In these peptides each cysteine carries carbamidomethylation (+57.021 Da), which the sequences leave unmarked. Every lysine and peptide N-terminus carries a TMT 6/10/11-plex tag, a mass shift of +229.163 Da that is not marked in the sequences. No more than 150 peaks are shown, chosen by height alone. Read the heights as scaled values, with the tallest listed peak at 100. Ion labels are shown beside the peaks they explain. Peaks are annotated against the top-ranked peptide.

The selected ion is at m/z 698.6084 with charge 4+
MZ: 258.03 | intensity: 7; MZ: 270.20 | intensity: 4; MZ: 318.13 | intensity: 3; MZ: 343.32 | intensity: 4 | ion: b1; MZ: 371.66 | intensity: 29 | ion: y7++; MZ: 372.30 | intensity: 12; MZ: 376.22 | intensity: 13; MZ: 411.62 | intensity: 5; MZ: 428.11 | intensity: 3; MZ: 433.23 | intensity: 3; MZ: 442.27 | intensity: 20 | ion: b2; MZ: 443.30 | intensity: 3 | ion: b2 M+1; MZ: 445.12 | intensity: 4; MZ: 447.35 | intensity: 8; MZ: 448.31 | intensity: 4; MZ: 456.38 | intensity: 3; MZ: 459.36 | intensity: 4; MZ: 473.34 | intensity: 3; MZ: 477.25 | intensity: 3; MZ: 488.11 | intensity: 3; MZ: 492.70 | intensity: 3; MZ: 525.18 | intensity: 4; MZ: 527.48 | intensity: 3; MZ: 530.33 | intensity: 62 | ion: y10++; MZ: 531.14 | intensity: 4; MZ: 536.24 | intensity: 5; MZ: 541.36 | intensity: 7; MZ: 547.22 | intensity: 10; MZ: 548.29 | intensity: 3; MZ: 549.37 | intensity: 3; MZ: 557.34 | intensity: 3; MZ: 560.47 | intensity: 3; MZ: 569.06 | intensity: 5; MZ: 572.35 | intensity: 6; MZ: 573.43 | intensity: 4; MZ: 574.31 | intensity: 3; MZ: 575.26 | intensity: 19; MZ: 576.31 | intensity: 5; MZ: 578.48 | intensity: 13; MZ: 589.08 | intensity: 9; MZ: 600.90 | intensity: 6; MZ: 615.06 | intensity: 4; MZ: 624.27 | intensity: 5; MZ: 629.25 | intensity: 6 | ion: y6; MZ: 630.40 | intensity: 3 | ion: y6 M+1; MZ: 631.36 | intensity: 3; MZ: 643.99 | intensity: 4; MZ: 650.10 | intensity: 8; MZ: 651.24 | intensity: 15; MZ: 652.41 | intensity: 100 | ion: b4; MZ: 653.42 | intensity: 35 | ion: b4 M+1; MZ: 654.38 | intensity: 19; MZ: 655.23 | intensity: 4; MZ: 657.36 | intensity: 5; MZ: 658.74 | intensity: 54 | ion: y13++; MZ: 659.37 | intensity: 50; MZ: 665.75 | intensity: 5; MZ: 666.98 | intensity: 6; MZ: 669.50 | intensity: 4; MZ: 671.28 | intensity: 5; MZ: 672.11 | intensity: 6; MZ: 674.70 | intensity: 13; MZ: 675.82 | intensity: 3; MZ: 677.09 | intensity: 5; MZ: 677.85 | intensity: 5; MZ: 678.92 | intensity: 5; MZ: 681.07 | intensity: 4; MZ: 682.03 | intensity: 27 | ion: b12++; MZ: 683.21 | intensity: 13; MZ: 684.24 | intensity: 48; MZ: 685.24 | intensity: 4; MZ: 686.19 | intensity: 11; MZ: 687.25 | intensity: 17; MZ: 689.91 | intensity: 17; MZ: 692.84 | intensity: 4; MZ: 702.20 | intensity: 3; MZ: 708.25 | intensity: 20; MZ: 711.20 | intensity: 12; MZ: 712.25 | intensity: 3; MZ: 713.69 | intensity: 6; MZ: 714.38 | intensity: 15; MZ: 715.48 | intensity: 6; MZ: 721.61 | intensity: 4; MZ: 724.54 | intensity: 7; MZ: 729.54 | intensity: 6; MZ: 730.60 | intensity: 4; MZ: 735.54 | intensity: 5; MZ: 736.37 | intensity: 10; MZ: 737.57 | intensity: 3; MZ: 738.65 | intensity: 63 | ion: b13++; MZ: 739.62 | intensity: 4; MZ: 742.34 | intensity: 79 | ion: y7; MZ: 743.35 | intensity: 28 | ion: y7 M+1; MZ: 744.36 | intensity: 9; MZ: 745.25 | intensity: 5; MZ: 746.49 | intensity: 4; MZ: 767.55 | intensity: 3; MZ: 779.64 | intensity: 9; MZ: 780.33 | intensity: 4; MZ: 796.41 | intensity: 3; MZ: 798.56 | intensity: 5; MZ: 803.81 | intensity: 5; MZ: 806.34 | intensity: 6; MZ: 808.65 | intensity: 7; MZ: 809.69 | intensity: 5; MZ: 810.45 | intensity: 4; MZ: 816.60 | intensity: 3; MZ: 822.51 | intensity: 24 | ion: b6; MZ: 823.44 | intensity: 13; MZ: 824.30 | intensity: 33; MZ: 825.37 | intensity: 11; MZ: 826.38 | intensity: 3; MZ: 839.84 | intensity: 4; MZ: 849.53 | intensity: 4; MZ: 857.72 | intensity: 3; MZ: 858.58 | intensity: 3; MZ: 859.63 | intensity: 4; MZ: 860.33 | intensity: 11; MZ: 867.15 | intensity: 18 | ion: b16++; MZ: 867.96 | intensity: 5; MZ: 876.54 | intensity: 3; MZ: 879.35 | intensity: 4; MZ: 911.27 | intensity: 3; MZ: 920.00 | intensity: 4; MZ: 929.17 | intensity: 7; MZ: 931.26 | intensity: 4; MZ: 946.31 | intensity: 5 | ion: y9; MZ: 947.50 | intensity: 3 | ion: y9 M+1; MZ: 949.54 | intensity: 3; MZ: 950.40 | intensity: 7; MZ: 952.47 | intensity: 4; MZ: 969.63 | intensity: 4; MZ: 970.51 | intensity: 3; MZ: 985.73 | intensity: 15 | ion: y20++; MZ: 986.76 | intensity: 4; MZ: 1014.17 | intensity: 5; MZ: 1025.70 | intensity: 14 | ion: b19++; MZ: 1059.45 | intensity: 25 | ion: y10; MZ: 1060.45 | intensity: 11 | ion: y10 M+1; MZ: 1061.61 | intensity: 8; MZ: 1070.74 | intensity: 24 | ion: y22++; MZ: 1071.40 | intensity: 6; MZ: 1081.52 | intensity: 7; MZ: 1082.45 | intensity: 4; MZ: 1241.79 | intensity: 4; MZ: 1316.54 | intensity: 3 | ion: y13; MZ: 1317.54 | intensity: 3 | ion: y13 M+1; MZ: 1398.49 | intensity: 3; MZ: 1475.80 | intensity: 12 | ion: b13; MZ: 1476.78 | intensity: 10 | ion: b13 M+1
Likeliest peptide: IVPLP(ox)GP(ox)P(ox)GAEGLP(ox)GSP(ox)GFP(ox)GPQGDR
Confidence in the match: fair
Observed mass: 2790.404 Da

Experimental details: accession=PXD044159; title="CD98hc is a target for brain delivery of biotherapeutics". Sampled organism(s): Homo sapiens. Proteins were subjected to digestion with trypsin. The peptide ions were fragmented by CID; the mass spectrometer was Orbitrap Fusion. MS2 resolution: low (0.5 m/z tolerance).